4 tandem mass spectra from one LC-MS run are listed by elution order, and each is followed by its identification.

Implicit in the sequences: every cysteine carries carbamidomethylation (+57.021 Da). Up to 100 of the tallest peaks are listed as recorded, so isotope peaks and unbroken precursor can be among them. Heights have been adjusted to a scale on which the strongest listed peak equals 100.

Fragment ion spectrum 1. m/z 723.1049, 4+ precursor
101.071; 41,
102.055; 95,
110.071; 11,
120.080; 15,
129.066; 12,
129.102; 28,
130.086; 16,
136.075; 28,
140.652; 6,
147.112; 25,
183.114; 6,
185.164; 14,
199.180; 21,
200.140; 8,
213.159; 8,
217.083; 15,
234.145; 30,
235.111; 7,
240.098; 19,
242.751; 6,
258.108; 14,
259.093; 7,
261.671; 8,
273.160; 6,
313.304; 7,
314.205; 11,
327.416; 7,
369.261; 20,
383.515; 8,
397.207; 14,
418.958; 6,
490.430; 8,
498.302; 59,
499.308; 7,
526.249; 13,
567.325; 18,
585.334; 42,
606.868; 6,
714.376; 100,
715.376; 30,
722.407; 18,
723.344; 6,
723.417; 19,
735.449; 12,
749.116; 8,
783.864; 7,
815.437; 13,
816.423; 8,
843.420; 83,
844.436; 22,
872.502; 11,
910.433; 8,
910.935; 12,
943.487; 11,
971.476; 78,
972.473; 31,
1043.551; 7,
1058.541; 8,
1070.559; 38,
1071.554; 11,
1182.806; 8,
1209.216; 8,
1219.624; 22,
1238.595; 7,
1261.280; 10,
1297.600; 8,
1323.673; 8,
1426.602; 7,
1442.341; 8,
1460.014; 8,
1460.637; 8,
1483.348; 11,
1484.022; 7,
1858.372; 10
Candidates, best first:
  RVLESEEQVLVM[Oxidation]YHRYWEEYSK | secure
Calculated monoisotopic mass: 2888.3803 Da | Share of listed intensity explained: 71% | Cleavages seen: 13 of 21 | Source protein: Cullin-2 (CUL2, Q13617) | Protein positions: 75-96
What each peak is: 101.071 -> Q immonium | 102.055 -> E immonium | 110.071 -> H immonium | 120.080 -> b2-NH3²⁺ | 129.102 -> y1-H2O | 130.086 -> y1-NH3 | 136.075 -> Y immonium | 147.112 -> y1 | 185.164 -> internal VL-CO | 213.159 -> internal VL | 217.083 -> internal ES | 234.145 -> y2 | 240.098 -> internal EQ-H2O | 258.108 -> internal EQ | 259.093 -> internal EE | 369.261 -> b3 | 397.207 -> y3 | 498.302 -> b4 | 499.308 -> b4 iso1 | 526.249 -> y4 | 567.325 -> b5-H2O | 585.334 -> b5 | 714.376 -> b6 | 715.376 -> b6 iso1 | 843.420 -> b7 | 910.433 -> y13²⁺ | 910.935 -> y13²⁺ iso1 | 943.487 -> b15²⁺ | 971.476 -> b8 | 972.473 -> b8 iso1 | 1070.559 -> b9 | 1071.554 -> b9 iso1 | 1238.595 -> b19-NH3²⁺ | 1297.600 -> y9

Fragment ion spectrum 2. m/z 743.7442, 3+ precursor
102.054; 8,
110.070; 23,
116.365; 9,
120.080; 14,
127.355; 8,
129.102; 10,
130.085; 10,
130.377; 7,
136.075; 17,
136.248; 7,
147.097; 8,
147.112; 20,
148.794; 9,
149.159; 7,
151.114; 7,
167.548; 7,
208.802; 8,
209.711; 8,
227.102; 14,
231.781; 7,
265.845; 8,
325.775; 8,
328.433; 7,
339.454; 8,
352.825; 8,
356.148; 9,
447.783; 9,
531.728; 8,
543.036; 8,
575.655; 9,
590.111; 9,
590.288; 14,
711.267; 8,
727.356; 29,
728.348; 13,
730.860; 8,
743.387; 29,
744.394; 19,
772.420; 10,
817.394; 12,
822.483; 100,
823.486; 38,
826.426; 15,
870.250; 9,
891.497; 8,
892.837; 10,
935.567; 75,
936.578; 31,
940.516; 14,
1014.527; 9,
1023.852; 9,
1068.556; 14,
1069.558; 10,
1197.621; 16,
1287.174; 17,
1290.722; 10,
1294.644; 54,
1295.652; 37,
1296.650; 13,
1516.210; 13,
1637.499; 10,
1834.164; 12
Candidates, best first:
  PIRLVQDLPEELVHAGWEK | probable
Calculated monoisotopic mass: 2228.1954 Da | Share of listed intensity explained: 57% | Cleavages seen: 8 of 18 | Source protein: mRNA (2'-O-methyladenosine-N(6)-)-methyltransferase (PCIF1, Q9H4Z3) | Protein positions: 33-51
What each peak is: 102.054 -> E immonium | 110.070 -> H immonium | 129.102 -> y1-H2O | 130.085 -> y1-NH3 | 147.112 -> y1 | 227.102 -> internal PE | 356.148 -> internal PEE | 590.288 -> y5 | 727.356 -> y6 | 817.394 -> y14-NH3²⁺ | 822.483 -> b7 | 823.486 -> b7 iso1 | 826.426 -> y7 | 935.567 -> b8 | 936.578 -> b8 iso1 | 1068.556 -> y9 | 1069.558 -> y9 iso1 | 1290.722 -> b11 | 1294.644 -> y11 | 1295.652 -> y11 iso1 | 1296.650 -> y11 iso2

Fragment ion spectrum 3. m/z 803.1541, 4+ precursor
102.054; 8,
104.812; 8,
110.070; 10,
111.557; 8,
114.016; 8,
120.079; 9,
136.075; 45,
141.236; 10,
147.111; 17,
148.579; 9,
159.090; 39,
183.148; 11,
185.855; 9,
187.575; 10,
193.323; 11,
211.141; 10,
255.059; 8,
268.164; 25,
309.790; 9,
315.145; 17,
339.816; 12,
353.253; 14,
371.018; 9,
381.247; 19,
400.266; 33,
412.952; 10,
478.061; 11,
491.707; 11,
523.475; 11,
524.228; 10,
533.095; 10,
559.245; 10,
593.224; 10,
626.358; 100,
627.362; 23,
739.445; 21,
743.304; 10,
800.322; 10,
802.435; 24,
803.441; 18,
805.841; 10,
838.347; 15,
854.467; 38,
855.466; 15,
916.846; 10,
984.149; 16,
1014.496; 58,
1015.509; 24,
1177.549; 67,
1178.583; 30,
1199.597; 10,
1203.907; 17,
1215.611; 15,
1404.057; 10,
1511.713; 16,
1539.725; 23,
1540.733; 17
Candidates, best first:
  [Acetyl]-SCHTGLGRSAGWNIPIGLLYCDLPEPRK | probable
Calculated monoisotopic mass: 3208.5910 Da | Share of listed intensity explained: 61% | Cleavages seen: 8 of 27 | Source protein: Serotransferrin (TF, P02787) | Protein positions: 136-163
What each peak is: 102.054 -> a1 | 110.070 -> H immonium | 136.075 -> Y immonium | 147.111 -> y1 | 159.090 -> W immonium | 183.148 -> internal IP-CO | 211.141 -> internal IP | 268.164 -> internal PIG | 315.145 -> internal AGW | 381.247 -> internal IPIG | 400.266 -> y3 | 626.358 -> y5 | 627.362 -> y5 iso1 | 739.445 -> y6 | 854.467 -> y7 | 855.466 -> y7 iso1 | 1014.496 -> y8 | 1177.549 -> y9 | 1178.583 -> b21²⁺ | 1511.713 -> a14 | 1539.725 -> b14 | 1540.733 -> b14 iso1

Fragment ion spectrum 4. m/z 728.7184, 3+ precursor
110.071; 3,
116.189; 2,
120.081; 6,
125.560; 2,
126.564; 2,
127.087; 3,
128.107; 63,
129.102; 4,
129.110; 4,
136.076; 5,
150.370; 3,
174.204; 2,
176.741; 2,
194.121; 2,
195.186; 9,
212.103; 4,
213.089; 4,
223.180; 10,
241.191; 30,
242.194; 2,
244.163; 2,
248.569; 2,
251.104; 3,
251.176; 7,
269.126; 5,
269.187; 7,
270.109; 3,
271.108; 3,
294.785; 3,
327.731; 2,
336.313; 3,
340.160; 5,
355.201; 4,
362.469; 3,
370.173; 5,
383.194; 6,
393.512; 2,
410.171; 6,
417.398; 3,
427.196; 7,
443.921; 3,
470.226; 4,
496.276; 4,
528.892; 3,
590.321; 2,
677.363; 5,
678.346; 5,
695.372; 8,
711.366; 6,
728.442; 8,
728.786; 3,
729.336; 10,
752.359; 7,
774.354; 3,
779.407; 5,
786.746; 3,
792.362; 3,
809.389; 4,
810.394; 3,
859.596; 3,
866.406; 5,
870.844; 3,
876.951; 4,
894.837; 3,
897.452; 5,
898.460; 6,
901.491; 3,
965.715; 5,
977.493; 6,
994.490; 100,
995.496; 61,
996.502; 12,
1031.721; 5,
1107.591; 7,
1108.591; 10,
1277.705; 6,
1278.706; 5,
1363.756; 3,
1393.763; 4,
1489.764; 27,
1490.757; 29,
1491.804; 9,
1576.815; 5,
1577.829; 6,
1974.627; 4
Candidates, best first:
  [Acetyl]-LLGPNASPDGLIPWTRFCK | probable
Calculated monoisotopic mass: 2183.1197 Da | Share of listed intensity explained: 66% | Cleavages seen: 8 of 18 | Source protein: Signal transducer and activator of transcription 1-alpha/beta (STAT1, P42224) | Protein positions: 526-544
What each peak is: 120.081 -> F immonium | 128.107 -> a1 | 129.102 -> y1-H2O | 129.110 -> a1 iso1 | 212.103 -> internal PN | 213.089 -> internal PD | 241.191 -> a2 | 242.194 -> a2 iso1 | 251.176 -> b2-H2O | 269.126 -> internal GPN | 269.187 -> b2 | 270.109 -> internal PDG | 370.173 -> internal PNAS | 383.194 -> internal PDGL | 590.321 -> b6-H2O | 677.363 -> b7-H2O | 678.346 -> b7-NH3 | 695.372 -> b7 | 711.366 -> y5 | 897.452 -> y6 | 898.460 -> y6 iso1 | 994.490 -> y7 | 995.496 -> y7 iso1 | 996.502 -> y7 iso2 | 1107.591 -> y8 | 1277.705 -> y10 | 1278.706 -> y10 iso1 | 1489.764 -> y12 | 1490.757 -> y12 iso1 | 1576.815 -> y13 | 1577.829 -> y13 iso1

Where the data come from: The sample analysed here came from Homo sapiens. enzyme=trypsin. MS/MS fragmentation: HCD.